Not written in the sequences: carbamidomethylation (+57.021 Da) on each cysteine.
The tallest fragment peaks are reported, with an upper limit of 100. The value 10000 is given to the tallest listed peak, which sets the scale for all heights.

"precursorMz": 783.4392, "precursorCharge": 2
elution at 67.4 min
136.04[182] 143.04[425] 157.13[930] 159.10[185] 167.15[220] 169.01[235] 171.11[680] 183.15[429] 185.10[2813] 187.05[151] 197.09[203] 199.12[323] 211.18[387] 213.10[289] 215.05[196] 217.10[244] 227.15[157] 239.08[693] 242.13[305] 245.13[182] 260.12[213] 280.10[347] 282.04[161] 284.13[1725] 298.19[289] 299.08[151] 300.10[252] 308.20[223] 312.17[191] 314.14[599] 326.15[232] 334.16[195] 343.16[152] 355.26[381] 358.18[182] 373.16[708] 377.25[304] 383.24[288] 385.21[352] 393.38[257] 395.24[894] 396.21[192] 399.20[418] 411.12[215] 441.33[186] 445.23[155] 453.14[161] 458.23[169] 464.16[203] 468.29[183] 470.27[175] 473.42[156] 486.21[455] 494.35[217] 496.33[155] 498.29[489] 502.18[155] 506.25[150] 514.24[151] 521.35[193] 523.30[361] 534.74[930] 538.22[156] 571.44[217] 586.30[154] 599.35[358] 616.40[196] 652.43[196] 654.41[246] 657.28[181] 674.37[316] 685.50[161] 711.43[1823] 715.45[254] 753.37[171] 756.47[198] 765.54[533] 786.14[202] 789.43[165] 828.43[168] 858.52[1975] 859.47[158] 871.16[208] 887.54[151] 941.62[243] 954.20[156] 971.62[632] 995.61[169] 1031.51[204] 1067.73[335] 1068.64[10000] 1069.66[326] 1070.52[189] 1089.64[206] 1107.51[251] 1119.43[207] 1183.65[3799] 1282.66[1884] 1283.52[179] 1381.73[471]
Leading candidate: LAVVDPLFGMQPIR[Label:13C(6)15N(4)], high
Molecular formula: C66[13C]6H118N14[15N]4O18S
Bonds covered: 10 of 13
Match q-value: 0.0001
Taxon: Homo sapiens
Precursor neutral mass: 1564.864 Da
Ions assigned:
a(2)	157.13
y(1) or b(2)	185.10
y(2)-H2O	280.10
b(3)	284.13
y(2)	298.19
a(4)	355.26
y(3)-H2O	377.25
b(4)	383.24
y(3)	395.24
y(3) M+1	396.21
y(8)++	486.21
b(5)	498.29
y(4)	523.30
y(9)++	534.74
y(5)	654.41
y(6)	711.43
y(7)	858.52
y(7) M+1	859.47
y(8)	971.62
y(9)	1068.64
y(9) M+1	1069.66
y(10)	1183.65
y(11)	1282.66
y(11) M+1	1283.52

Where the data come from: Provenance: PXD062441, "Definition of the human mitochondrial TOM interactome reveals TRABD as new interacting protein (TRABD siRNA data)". The sample originates from Homo sapiens. Conditions of this sample: strain: HEK293 Flp-In T-REx; material: whole cell lysate; medium: SILAC DMEM high glucose with 10% dialyzed FBS; time: 72 h after siRNA transfection; silac mix: TRABD siRNA versus non-targeting siRNA. Protein digestion was performed with trypsin. Measured on Orbitrap Ascend (HCD). Low-resolution MS/MS; allow 0.5 m/z on fragment masses.